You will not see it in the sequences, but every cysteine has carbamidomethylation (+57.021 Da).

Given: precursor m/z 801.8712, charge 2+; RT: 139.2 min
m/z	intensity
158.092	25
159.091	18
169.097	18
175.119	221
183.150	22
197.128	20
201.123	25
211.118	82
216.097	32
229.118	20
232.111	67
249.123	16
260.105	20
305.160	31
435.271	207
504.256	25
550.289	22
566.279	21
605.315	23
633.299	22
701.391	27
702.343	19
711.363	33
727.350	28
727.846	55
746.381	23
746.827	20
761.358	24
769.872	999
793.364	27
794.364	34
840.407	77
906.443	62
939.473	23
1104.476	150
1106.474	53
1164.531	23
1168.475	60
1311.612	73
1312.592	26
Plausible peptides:
#1 ARFEELCM[+15.9949]DLFR [high, 99%]
PTMs: oxidation on M8
Chemical formula: C69H107N19O21S2
Theoretical neutral mass: 1601.7330 Da
Explained intensity: 71%
Backbone bonds with an ion: 5 of 11
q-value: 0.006
Residues the ladder does not order: A1-E4, C7-D9, L10-F11
Ions assigned:
175.119 y1
435.271 y3
504.256 b4
633.299 b5
746.381 b6
1168.475 b9
158.092 y1-NH3
305.160 y2-NH3
906.443 y7-CH4SO
1164.531 y9-CH4SO
211.118 b2-NH3
1104.476 b9-CH4SO
769.872 prec-CH4SO 2+
793.364 prec-NH3 2+

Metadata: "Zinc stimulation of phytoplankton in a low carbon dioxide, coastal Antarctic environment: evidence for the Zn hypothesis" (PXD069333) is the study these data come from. Shipboard incubation experiments with natural coastal Antarctic phytoplankton communities tested whether zinc, iron and vitamin B12 limit growth. Seawater was amended with iron, zinc, B12, combinations, or the iron chelator desferrioxamine B, and the biomass was analysed by metaproteomics to detect zinc and iron stress proteins. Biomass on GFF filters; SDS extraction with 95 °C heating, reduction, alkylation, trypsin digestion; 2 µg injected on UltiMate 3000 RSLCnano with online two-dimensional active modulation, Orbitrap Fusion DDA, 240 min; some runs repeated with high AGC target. Cleaved with trypsin. The measurements were made on Orbitrap Fusion.